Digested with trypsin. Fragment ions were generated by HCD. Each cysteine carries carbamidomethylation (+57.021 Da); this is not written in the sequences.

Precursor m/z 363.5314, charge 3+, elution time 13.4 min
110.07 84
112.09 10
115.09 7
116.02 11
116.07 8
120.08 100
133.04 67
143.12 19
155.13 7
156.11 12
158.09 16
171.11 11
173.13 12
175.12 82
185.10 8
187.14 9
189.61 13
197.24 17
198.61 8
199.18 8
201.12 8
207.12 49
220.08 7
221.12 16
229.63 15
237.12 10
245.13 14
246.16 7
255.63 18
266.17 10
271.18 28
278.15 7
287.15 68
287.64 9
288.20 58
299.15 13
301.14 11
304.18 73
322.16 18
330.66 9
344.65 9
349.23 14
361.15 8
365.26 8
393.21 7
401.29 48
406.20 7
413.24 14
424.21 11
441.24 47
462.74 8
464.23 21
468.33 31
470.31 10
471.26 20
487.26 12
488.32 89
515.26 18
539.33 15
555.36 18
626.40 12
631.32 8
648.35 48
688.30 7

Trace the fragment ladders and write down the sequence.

The neutral mass is 1087.572 Da for the 3+ precursor at m/z 363.5314.

y-ion series, C-terminus onward, starting at 19.018 (water plus a proton):
y1 175.12: +156.10 = R
y2 288.20: +113.08 = L/I
y3 401.29: +113.09 = L/I
y4 488.32: +87.03 = S
y5 648.35: +160.03 = C(+57.02)
What is left from the last y ion to MH+: 440.23 = residues not identified by this step

The b ions, taken from the N-terminus, build up from a proton (1.007):
b2 304.18: +303.17 = tentatively F + R, order unknown
b3 441.24: +137.06 = H
b5 688.30: +247.06 = tentatively C(+57.02) + S, order unknown
How far from the last b ion to MH+ minus water? 382.27 = residues not identified by this step

These singly charged ions give only part of the sequence: [303.17 Da]HCSLLR. L stands for leucine or isoleucine, which have the same mass.

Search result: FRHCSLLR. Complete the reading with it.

303.17 = FR (calculated 303.170)
The peptide's calculated mass is 1087.571 Da.

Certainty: 0.99
Fragment assignments: 110.07 (H immonium), 112.09 (R-NH3 immonium), 120.08 (F immonium), 133.04 (C(cam) immonium), 158.09 (y_1-NH3), 173.13 (int(SL-CO)), 175.12 (y_1), 201.12 (int(SL)), 221.12 (b_3^2), 271.18 (y_2-NH3), 287.15 (b_2-NH3), 288.20 (y_2), 301.14 (b_4^2), 304.18 (b_2), 344.65 (b_5^2), 361.15 (int(CSL)), 393.21 (y_6^2), 401.29 (y_3), 413.24 (a_3), 424.21 (b_3-NH3), 441.24 (b_3), 462.74 (y_7-NH3^2), 470.31 (y_4-H2O), 471.26 (y_7^2), 488.32 (y_4), 631.32 (y_5-NH3), 648.35 (y_5), 688.30 (b_5)